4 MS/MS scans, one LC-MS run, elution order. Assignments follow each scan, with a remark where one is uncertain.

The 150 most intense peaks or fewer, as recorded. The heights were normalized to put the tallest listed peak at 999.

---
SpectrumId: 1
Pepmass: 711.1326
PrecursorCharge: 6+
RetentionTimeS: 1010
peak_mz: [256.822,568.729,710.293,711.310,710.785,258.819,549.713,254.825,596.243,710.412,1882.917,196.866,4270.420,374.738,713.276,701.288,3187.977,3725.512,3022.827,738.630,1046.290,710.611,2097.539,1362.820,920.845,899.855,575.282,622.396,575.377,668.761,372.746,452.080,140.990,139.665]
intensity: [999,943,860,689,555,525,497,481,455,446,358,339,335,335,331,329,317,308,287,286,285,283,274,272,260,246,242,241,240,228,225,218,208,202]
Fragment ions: nothing assigned
Likeliest peptide: not identified

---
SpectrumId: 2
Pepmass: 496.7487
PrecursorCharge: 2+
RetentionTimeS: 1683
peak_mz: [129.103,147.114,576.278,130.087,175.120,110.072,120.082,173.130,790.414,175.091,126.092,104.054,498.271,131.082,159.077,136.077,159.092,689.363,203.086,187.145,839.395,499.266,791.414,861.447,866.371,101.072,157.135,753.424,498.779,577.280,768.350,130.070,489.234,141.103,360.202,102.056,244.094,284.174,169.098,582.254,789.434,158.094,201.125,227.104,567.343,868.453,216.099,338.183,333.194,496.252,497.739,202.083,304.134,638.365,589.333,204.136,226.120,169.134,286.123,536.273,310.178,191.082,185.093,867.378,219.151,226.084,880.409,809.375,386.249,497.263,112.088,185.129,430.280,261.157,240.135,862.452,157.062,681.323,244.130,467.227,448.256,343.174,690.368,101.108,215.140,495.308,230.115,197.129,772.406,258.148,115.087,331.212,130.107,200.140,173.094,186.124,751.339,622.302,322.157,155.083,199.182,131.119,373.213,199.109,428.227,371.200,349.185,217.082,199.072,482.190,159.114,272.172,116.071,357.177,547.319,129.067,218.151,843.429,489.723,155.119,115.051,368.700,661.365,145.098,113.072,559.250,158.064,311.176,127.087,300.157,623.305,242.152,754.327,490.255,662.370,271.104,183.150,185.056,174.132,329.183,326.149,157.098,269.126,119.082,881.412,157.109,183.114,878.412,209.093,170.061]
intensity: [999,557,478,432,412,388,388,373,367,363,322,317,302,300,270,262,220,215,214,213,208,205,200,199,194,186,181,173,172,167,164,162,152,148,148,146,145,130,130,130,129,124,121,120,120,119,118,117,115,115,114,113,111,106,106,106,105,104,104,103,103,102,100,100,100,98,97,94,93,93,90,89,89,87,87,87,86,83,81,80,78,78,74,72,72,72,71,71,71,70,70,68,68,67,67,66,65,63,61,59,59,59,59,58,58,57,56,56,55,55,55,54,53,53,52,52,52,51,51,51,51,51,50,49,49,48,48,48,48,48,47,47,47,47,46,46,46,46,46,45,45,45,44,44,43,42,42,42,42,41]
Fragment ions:
102.06 imm(E)
112.09 imm(R-NH3)
157.11 y1-H2O
158.09 y1-NH3
175.12 y1
185.06 b2-NH3
202.08 b2
559.25 y5-NH3
576.28 y5
577.28 y5 iso1
689.36 y6
690.37 y6 iso1
772.41 y7-H2O
790.41 y7
791.41 y7 iso1
Likeliest peptide: NSTITENGR picked at isotope +1
Probability correct: 30%
Not ruled out: QLESSATEK (confidence 5%)
The fragments do not clearly separate these candidates.
Probably co-isolated: IADASPEYK, 2+, precursor 497.25. Ions: y1 147.11, b2 185.13, b3 300.16, y2 310.18, y4 536.27, y5 623.31, y7 809.38, y8 880.41

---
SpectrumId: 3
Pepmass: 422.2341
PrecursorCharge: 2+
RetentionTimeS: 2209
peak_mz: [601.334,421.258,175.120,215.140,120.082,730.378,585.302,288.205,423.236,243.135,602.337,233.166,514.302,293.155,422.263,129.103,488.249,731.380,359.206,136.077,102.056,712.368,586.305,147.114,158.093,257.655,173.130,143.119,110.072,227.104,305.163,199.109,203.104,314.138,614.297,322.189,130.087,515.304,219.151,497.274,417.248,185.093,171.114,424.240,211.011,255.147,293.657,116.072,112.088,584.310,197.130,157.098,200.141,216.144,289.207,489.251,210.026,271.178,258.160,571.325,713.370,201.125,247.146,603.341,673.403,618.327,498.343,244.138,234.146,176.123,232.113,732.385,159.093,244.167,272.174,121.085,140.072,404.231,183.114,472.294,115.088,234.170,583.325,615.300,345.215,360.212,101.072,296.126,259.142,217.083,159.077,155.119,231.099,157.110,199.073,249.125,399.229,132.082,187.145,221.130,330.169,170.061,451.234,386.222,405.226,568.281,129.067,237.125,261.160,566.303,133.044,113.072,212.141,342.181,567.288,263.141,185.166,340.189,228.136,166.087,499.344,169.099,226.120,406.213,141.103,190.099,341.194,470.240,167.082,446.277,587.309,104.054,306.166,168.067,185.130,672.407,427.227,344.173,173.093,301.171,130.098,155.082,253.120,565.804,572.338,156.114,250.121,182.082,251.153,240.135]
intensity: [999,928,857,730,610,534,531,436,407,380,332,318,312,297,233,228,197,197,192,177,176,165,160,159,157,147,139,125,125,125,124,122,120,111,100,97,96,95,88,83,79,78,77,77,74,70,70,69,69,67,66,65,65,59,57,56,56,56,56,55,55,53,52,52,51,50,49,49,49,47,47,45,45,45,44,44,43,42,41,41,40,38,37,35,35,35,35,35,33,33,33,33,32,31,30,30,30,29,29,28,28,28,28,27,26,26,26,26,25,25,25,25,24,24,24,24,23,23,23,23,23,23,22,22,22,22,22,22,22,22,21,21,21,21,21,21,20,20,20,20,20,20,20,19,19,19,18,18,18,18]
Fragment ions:
102.06 imm(E)
112.09 imm(R-NH3)
157.10 int(SP-CO)
157.11 y1-H2O
158.09 y1-NH3
167.08 int(SP-H2O)
175.12 y1
176.12 y1 iso1
185.09 int(SP)
199.07 int(ES-H2O)
199.11 int(PE-CO)
215.14 a2
216.14 a2 iso1
217.08 int(ES)
227.10 int(PE)
243.14 b2
244.14 b2 iso1
257.66 y4^2+
271.18 y2-NH3
288.21 y2
289.21 y2 iso1
296.13 int(ESP-H2O)
301.17 y5^2+
314.14 int(ESP)
330.17 b3
340.19 int(PEL)
417.25 y3
497.27 y4-NH3
514.30 y4
515.30 y4 iso1
583.33 y5-H2O
584.31 y5-NH3
601.33 y5
602.34 y5 iso1
603.34 y5 iso2
712.37 y6-H2O
713.37 y6-H2O iso1
730.38 y6
731.38 y6 iso1
732.39 y6 iso2
Likeliest peptide: IESPELR
Probability correct: 95%

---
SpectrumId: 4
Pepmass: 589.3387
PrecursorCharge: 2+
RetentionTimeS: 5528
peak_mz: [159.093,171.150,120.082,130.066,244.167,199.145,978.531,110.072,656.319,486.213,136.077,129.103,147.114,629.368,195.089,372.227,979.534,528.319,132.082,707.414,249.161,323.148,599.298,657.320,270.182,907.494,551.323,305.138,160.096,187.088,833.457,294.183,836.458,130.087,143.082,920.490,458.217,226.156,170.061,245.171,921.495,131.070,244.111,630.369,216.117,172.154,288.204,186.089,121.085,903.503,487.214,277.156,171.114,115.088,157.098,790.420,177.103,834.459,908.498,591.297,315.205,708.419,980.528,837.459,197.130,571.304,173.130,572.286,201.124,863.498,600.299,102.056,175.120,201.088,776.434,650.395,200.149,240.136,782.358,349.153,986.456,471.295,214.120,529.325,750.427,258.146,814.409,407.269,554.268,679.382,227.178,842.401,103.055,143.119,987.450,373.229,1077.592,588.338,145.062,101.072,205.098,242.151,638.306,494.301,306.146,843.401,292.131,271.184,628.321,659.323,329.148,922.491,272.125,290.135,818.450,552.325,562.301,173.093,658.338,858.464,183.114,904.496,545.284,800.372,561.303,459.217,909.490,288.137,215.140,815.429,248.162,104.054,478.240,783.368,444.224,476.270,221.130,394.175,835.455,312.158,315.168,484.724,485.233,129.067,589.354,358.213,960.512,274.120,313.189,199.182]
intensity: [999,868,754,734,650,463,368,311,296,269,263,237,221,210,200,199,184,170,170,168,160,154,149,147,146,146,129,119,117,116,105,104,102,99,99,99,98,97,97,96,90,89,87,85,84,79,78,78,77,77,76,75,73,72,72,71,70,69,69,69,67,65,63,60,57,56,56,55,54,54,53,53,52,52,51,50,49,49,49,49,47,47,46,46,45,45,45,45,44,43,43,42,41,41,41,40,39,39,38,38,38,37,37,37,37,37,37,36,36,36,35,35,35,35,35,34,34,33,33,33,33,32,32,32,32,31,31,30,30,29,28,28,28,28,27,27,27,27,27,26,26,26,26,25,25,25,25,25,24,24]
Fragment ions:
102.06 imm(E)
120.08 imm(F)
121.09 imm(F) iso1
129.10 y1-H2O
130.09 y1-NH3
147.11 y1
171.15 a2
172.15 a2 iso1
199.15 b2
200.15 b2 iso1
214.12 int(GVG)
240.14 int(GSL-H2O)
242.15 int(VAA)
258.15 int(GSL)
270.18 b3
271.18 b3 iso1
272.13 int(AAE)
277.16 y2-NH3
294.18 y2
329.15 int(AAEG)
407.27 y3
494.30 y4
551.32 y5
552.33 y5 iso1
650.40 y6
707.41 y7
708.42 y7 iso1
818.45 y8-H2O
836.46 y8
837.46 y8 iso1
907.49 y9
908.50 y9 iso1
978.53 y10
979.53 y10 iso1
1077.59 y11
Likeliest peptide: VVAAEGVGSLFK picked at isotope +1
Probability correct: 90%
Probably co-isolated: HGQYLGWSGFTGVGAPK, 3+, precursor 587.97. Ions: b2 195.09, y2 244.17, y3 315.21, b3 323.15, y4 372.23, y5 471.30, b4 486.21, y6 528.32, b5 599.30, y7 629.37, b6 656.32, y8 776.43, y9 833.46, b7 842.40, y10 920.49, b9 986.46

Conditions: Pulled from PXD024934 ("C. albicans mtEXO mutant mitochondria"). The material is from Candida albicans. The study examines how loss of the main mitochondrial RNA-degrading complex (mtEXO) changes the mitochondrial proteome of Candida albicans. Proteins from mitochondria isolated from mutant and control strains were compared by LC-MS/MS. Isolated mitochondria; filter-aided sample preparation with trypsin digestion on 30 kDa spin filters; LC-MS/MS on an LTQ Orbitrap Elite. The digestion used trypsin. Precursors were fragmented using HCD; instrument: LTQ Orbitrap Elite.